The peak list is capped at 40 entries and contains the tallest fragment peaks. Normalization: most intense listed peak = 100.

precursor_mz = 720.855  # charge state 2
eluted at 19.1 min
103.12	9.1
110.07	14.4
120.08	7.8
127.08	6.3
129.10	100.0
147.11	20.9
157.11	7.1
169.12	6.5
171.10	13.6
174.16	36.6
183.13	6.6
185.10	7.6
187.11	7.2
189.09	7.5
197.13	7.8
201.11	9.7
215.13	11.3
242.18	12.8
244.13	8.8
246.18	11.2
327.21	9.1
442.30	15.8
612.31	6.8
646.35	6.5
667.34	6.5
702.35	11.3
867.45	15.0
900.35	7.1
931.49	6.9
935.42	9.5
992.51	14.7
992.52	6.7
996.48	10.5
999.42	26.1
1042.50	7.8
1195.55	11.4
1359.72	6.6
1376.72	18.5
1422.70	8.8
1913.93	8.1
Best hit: SPSTHNM(ox)EVPVVK 0.50
Precursor neutral mass: 1439.695 Da
Fragment assignments:
- y1-H2O, 129.10
- b9, 999.42
- y4, 442.30
- Imm-H, 110.07
- b11, 1195.55
- y2, 246.18
- b9-CH4SO, 935.42
- a3, 244.13
- b8, 900.35
- y8, 931.49

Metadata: Digested with trypsin.